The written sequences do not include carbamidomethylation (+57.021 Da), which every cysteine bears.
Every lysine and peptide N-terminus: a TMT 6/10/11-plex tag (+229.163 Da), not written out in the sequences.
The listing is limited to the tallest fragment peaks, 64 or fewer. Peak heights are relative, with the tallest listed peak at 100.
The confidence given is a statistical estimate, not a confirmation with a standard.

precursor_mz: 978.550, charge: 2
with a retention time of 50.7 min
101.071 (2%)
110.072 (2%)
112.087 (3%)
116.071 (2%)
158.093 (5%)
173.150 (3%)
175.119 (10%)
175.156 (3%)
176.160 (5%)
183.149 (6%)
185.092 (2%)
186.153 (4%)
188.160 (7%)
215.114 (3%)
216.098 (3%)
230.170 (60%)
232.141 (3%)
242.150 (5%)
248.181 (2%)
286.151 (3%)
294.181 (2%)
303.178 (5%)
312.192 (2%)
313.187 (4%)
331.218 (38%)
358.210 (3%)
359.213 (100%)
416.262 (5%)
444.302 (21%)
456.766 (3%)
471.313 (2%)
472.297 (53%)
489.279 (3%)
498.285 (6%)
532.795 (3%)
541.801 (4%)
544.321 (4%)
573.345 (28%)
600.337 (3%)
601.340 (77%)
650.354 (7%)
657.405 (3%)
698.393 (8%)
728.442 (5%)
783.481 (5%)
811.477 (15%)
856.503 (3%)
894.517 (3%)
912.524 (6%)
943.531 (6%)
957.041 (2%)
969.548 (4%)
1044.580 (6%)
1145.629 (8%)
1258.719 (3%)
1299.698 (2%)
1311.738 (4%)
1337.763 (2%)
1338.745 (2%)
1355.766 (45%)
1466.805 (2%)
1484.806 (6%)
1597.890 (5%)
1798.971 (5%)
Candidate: ELEPITTSQALQIAGR (prob. 0.99)
Modifications: only the fixed ones; Theoretical neutral mass: 1955.0890 Da; Explained intensity: 87%; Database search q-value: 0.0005; Protein: ATP-dependent RNA helicase SUPV3L1, mitochondrial (Supv3l1, Q80YD1); Residues: 455-470; Order not fixed by the main ion series: none
Ion assignments: imm. Q = 101.07 | imm. R-NH3 = 112.09 | y1-NH3 = 158.09 | y1 = 175.12 | y2-NH3 = 215.11 | int SQ = 216.10 | whole tag = 230.17 | y2 = 232.14 | int LQ = 242.15 | y3-NH3 = 286.15 | int PIT-H2O = 294.18 | y3 = 303.18 | int PIT = 312.19 | int QAL = 313.19 | a1 = 331.22 | b1 = 359.21 | y4 = 416.26 | a2 = 444.30 | b2 = 472.30 | y5 = 544.32 | a3 = 573.35 | b3 = 601.34 | y6 = 657.41 | b4 = 698.39 | y7 = 728.44 | a5 = 783.48 | b5 = 811.48 | y8 = 856.50 | b6-H2O = 894.52 | b6 = 912.52 | y9 = 943.53 | precursor-H2O++ = 969.55 | y10 = 1044.58 | y11 = 1145.63 | y12 = 1258.72 | b10 = 1299.70 | y13-H2O = 1337.76 | y13-NH3 = 1338.75 | y13 = 1355.77 | y14-H2O = 1466.81 | y14 = 1484.81 | y15 = 1597.89

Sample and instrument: The biological material was derived from Mus musculus. Digestion: trypsin. Mass spectrometer: Q Exactive. Fragmentation method: HCD.